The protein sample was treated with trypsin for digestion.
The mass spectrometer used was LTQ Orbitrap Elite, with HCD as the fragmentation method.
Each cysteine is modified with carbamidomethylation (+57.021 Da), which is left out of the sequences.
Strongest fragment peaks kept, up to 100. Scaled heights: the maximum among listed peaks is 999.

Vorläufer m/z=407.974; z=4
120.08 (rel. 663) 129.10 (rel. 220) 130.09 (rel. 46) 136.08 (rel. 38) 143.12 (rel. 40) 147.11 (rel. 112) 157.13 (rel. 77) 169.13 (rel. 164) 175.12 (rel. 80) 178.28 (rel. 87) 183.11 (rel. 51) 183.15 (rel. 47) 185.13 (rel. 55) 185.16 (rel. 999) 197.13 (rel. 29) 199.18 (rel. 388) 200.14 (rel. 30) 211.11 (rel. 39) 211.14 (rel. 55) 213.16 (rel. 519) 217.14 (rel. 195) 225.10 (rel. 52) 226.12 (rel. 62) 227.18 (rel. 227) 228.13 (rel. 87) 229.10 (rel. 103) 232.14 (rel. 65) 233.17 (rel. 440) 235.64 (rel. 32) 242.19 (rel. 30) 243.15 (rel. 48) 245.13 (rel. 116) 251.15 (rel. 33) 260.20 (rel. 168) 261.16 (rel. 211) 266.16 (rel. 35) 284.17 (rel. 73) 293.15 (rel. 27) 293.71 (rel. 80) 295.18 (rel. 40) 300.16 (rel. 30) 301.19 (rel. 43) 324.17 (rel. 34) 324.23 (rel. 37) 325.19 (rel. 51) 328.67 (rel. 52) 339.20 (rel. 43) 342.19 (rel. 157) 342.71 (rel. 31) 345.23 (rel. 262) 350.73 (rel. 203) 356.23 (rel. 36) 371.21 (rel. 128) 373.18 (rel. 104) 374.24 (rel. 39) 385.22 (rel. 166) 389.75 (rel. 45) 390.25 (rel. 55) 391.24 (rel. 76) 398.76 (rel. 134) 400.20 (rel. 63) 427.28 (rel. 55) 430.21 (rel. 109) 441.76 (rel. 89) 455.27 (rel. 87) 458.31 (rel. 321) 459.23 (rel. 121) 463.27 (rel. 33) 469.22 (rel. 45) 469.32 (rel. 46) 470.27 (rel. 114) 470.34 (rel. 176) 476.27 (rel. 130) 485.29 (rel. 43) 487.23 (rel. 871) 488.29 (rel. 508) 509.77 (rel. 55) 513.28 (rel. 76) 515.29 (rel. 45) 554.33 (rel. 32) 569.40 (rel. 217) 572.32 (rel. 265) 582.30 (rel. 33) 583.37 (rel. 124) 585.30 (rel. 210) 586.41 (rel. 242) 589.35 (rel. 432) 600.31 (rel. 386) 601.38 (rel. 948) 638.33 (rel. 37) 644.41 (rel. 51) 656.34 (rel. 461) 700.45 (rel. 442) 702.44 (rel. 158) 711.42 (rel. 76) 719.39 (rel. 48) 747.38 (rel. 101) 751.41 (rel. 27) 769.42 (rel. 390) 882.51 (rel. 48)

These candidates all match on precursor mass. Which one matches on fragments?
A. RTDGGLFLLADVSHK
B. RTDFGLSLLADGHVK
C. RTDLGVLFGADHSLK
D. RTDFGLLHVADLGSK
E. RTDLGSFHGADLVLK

Choice A, RTDGGLFLLADVSHK. How many b and y ions match? 19 for A, 3 for B, 5 for C, 3 for D and 4 for E.

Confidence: 99%
Matched peaks: 487.23 -> b5; 120.08 -> F immonium; 656.34 -> y6; 769.42 -> y7; 600.31 -> b6; 572.32 -> a6; 129.10 -> y1-H2O; 585.30 -> y5; 385.22 -> y7²⁺; 371.21 -> y3; 459.23 -> a5; 470.27 -> y4; 147.11 -> y1; 430.21 -> b4; 373.18 -> b3; 747.38 -> b7; 441.76 -> y8²⁺; 228.13 -> int GGL; 284.17 -> y2; 328.67 -> y6²⁺; 719.39 -> a7; 882.51 -> y8; 130.09 -> y1-NH3; 515.29 -> y9²⁺; 469.22 -> b5-H2O; 374.24 -> int LFL; 638.33 -> y6-H2O; 266.16 -> y2-H2O; 582.30 -> b6-H2O; 235.64 -> y4²⁺; 300.16 -> int LAD; 751.41 -> y7-H2O; 293.15 -> y5²⁺